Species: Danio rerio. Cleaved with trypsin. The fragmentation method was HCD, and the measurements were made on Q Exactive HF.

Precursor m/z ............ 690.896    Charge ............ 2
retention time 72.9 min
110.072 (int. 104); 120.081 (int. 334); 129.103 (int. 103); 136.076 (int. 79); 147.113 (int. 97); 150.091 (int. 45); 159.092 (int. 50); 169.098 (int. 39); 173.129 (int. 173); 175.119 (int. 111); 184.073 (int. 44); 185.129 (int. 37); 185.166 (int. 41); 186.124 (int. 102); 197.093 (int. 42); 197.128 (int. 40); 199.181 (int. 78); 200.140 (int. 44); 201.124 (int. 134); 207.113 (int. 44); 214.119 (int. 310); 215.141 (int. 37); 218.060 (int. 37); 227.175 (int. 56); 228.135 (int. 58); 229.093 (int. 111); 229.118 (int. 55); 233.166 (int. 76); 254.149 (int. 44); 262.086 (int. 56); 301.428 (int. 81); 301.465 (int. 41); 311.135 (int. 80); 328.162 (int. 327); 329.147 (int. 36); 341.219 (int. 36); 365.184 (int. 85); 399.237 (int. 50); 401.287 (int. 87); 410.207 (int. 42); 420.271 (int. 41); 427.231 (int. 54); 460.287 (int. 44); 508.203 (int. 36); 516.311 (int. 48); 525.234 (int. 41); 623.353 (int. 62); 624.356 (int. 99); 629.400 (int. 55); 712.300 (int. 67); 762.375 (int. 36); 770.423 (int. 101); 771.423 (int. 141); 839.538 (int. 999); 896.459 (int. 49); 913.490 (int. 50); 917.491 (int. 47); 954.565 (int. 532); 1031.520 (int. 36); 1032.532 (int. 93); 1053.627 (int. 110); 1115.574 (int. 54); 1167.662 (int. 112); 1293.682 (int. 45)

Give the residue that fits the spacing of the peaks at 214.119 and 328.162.
The peaks are 114.043 apart, matching asparagine (N) with residue mass 114.043.

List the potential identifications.
VNNVDPILDILR - 99%

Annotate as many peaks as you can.
175.119 y1
186.124 a2
197.093 b2-NH3
199.181 internal IL-CO
214.119 b2
227.175 internal IL
229.093 internal NN
229.118 internal LD
311.135 b3-NH3
328.162 b3
329.147 internal NVD
399.237 a4
401.287 y3
410.207 b4-NH3
420.271 y7++
427.231 b4
516.311 y4
525.234 b5-NH3
629.400 y5
839.538 y7
954.565 y8
1053.627 y9
1167.662 y10
Another precursor seems to contribute: SIM(+15.99)NFFYTALR/2 at m/z 689.85, with b2 201.124, y4 460.287, y5 623.353, y6 770.423, y7 917.491